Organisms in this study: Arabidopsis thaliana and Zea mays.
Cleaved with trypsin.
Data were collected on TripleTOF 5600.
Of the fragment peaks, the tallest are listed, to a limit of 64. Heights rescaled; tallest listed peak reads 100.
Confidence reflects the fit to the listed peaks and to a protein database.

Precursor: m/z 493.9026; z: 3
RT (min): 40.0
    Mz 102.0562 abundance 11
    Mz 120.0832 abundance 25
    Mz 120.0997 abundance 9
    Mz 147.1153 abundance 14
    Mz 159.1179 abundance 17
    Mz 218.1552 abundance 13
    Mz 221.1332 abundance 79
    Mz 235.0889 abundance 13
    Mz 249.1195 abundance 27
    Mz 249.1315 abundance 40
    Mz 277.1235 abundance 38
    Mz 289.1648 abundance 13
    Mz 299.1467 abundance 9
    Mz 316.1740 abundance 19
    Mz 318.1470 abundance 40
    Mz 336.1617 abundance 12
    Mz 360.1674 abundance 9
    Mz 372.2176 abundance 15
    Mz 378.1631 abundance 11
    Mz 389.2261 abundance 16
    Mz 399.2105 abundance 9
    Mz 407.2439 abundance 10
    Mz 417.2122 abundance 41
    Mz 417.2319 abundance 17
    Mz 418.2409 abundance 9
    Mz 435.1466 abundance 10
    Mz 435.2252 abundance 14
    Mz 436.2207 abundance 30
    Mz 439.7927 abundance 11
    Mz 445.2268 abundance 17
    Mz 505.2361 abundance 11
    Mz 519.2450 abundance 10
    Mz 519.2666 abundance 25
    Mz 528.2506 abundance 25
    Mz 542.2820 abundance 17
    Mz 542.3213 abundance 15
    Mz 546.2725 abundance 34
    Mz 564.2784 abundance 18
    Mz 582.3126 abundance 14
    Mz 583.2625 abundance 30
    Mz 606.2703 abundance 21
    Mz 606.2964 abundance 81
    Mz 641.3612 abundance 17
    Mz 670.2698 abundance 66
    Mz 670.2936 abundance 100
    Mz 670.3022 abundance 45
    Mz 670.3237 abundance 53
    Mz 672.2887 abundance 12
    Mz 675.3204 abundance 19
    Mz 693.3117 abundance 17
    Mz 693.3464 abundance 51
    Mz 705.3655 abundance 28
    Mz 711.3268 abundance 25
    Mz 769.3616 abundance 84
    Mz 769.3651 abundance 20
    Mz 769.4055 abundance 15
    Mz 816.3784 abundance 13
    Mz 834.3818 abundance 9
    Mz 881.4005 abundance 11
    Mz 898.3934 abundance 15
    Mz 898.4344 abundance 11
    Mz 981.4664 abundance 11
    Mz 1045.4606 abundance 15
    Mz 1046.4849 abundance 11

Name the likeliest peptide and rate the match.
  TFSVFEVSM(+15.99)M(+15.99)AAK, 0.99

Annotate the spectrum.
* 670.2936 = y6
* 769.3616 = y7
* 606.2964 = y6-CH4SO
* 221.1332 = a2
* 417.2122 = b4-H2O
* 318.1470 = b3-H2O
* 277.1235 = int FE
* 436.2207 = y4
* 583.2625 = y5
* 705.3655 = y7-CH4SO
* 249.1195 = b2
* 120.0832 = imm F
* 711.3268 = b6
* 519.2666 = y5-CH4SO
* 564.2784 = b5-H2O
* 693.3117 = b6-H2O
* 898.3934 = y8
* 1045.4606 = y9
* 582.3126 = b5
* 147.1153 = y1
* 435.2252 = b4
* 218.1552 = y2
* 336.1617 = b3
* 102.0562 = imm E
* 981.4664 = y9-CH4SO
* 881.4005 = y8-NH3

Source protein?
Lipase (LIP_6, A0A3L6D913, Zea mays), residues 201 to 213 (not unique: other genes encoding it, 2).

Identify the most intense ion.
The m/z 670.2936 peak is y6, meaning the last 6 residues (SMMAAK), charge 1+.

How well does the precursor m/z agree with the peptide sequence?
The calculated m/z comes out at 493.9001, for an error of +5.0 ppm.